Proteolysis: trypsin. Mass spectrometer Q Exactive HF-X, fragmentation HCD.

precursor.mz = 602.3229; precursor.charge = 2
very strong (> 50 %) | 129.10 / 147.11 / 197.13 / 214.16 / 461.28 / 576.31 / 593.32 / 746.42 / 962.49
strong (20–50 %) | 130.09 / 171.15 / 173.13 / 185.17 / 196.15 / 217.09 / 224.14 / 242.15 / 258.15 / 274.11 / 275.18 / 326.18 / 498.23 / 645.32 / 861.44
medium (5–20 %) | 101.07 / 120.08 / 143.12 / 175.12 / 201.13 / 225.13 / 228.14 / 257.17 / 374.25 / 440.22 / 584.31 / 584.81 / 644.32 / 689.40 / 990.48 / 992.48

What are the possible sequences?
QLTDGLN[+0.9840]SVQK
ID confidence: secure, 99%

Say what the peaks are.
{"a1": 101.07, "y1-H2O": 129.10, "y1-NH3": 130.09, "y1": 147.11, "a2": 214.16, "int. TD": 217.09, "b2-H2O": 224.14, "b2-NH3": 225.13, "int. VQ": 228.14, "b2": 242.15, "y2-H2O": 257.17, "y2-NH3": 258.15, "int. TDG": 274.11, "y2": 275.18, "b3-NH3": 326.18, "y3": 374.25, "b4-H2O": 440.22, "y4": 461.28, "b5-NH3": 498.23, "y5": 576.31, "precursor-H2O 2+": 593.32, "y6": 689.40, "y7": 746.42, "y8": 861.44, "y9": 962.49}